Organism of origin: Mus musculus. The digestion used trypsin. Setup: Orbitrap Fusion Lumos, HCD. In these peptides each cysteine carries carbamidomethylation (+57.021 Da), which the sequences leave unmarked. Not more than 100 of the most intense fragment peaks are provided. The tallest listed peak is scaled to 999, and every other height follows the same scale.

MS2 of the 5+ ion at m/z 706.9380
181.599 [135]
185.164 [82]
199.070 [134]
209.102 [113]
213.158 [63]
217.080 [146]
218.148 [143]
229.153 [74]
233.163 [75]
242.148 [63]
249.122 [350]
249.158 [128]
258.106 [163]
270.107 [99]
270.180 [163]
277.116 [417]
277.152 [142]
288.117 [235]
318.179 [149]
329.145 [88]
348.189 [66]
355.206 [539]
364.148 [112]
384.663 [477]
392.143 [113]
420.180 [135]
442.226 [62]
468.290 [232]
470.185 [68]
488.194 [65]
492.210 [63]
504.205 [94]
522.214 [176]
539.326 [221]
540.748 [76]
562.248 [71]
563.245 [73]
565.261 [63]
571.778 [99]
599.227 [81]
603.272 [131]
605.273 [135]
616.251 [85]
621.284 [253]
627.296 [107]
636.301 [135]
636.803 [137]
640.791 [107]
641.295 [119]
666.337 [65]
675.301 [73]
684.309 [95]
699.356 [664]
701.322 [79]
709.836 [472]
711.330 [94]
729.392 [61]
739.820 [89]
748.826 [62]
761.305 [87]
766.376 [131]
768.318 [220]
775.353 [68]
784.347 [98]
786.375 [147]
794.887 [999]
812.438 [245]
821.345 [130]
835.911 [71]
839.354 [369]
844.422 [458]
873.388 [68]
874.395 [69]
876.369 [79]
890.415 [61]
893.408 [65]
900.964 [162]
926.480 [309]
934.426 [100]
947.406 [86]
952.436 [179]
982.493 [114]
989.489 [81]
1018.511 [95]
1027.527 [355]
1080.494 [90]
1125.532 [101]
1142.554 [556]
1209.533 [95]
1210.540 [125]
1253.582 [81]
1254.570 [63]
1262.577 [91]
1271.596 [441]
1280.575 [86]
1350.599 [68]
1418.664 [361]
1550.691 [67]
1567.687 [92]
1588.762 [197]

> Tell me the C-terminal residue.
K, that is, lysine.

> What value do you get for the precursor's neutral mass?
3529.654 Da, calculated as (m/z − 1.00728) × 5.

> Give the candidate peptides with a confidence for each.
{"FQ(+0.98)SSAVM(+15.99)ALQEASEAYLVGLFEDTNLCAIHAK": 0.98}

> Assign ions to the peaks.
y14^2 at 794.887, y6 at 699.356, y10 at 1142.554, y3 at 355.206, y12^2 at 709.836, y15^2 at 844.422, y11 at 1271.596, b2 at 277.116, b8 at 839.354, y12 at 1418.664, y9 at 1027.527, a2 at 249.122, y8 at 926.480, b6 at 621.284, y7 at 812.438, internal EAS at 288.117, y4 at 468.290, y5 at 539.326, b7 at 768.318, y14 at 1588.762, b9 at 952.436, b5 at 522.214, internal LVG at 270.180, internal QE at 258.106, y16^2 at 900.964, internal GLF at 318.179, y14-17^2 at 786.375, internal Q(+0.98)S at 217.080, y2 at 218.148, internal YL at 277.152, y11^2 iso1 at 636.803, y11^2 at 636.301, internal Q(+0.98)S-18 at 199.070, b6-18 at 603.272, y13^2 at 766.376, b8-18 at 821.345, internal YL-28 at 249.158, b11 iso1 at 1210.540, y17^2 at 982.493, internal FED at 392.143, internal HA at 209.102, b3 at 364.148, y11-18^2 at 627.296, y10-17 at 1125.532, b9-18 at 934.426, y10^2 at 571.778, internal EAS-18 at 270.107, b11 at 1209.533, b5-18 at 504.205, b15 at 1567.687, b10 at 1080.494, internal QEA at 329.145, b12 at 1280.575, internal LV-28 at 185.164, y11-18 at 1253.582, y12-17^2 at 701.322, y15-17^2 at 835.911, b8-64 at 775.353, internal AYL at 348.189, internal LV at 213.158, y11-17 at 1254.570, internal LQ at 242.148, internal ALQE at 442.226

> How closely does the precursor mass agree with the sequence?
m/z calculated: 706.9422. Resulting error: -5.9 ppm.

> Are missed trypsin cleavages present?
Count: 0.